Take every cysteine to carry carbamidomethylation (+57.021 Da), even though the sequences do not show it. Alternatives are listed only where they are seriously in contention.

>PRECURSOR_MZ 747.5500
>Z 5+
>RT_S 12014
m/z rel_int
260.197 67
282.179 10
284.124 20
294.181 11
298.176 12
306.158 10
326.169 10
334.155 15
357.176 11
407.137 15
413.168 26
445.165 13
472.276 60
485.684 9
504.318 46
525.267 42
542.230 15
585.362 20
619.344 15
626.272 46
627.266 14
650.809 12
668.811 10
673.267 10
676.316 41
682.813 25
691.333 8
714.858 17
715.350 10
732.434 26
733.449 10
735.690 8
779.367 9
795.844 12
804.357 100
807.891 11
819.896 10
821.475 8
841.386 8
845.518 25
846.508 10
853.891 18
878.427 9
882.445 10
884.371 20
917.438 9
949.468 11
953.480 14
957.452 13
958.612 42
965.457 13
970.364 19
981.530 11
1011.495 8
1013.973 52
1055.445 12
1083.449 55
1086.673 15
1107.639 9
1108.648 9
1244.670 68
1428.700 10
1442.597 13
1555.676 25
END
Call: CFHLDCHLPALQDVPGEEWSCSLCHVLPDLK at M+1 (highly likely, 90%)
Modified residues: only the fixed ones
Molecular formula: C163H246N44O49S4
Calculated monoisotopic mass: 3731.6993 Da
Backbone bonds with an ion: 15 of 30
Protein's organism: Homo sapiens
Measured neutral mass: 3732.714 Da (M+1 peak)
Assignments: 804.357 b13(2+), 260.197 y2, 472.276 y4, 1083.449 b8, 1013.973 y17(2+), 626.272 b10(2+), 525.267 int PALQD, 676.316 y17(3+), 413.168 int PGEE, 682.813 b11(2+), 284.124 int PGE, 585.362 y5, 970.364 b7, 853.891 b14(2+), 714.858 y12(2+), 542.230 b8(2+), 445.165 b3, 965.457 y16(2+), 795.844 b13-NH3(2+), 981.530 y8, 357.176 int LQD, 807.891 y13(2+), 326.169 int LPD, 1428.700 y12, 282.179 int LPA, 673.267 b5, 485.684 b7(2+)

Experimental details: Material from Homo sapiens was analysed. Fragmentation by HCD.